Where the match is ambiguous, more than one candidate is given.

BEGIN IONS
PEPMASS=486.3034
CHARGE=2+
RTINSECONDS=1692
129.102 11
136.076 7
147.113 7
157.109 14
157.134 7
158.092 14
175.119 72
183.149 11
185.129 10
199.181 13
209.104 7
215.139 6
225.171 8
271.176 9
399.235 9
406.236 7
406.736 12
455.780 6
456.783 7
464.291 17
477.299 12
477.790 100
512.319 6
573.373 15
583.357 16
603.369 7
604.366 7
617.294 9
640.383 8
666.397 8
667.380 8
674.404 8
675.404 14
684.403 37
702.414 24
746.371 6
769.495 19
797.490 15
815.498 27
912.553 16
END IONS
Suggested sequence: RIELATIR
Probability correct: 99%
Molecular formula: C42H78N14O12; Monoisotopic mass: 970.5924 Da; Order not fixed by the main ion series: none
Identified fragments:
m/z 157.109: y1-H2O+
m/z 157.134: LA-CO internal
m/z 158.092: y1-NH3+
m/z 175.119: y1+
m/z 185.129: LA internal
m/z 215.139: TI internal
m/z 271.176: y2-NH3+
m/z 399.235: b3+
m/z 477.299: precursor-H2O++
m/z 477.790: precursor-NH3++
m/z 512.319: b4+
m/z 573.373: y5+
m/z 583.357: b5+
m/z 666.397: b6-H2O+
m/z 667.380: b6-NH3+
m/z 684.403: b6+
m/z 702.414: y6+
m/z 769.495: a7+
m/z 797.490: b7+
m/z 815.498: y7+

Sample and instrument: The sample: organism: Metallosphaera javensis and Candidatus Micrarchaeota ARM-1; material: whole cells; treatment: co-culture with symbiont ARM-1. Digest: trypsin. The peptide ions were fragmented by HCD; the mass spectrometer was Orbitrap Exploris 480.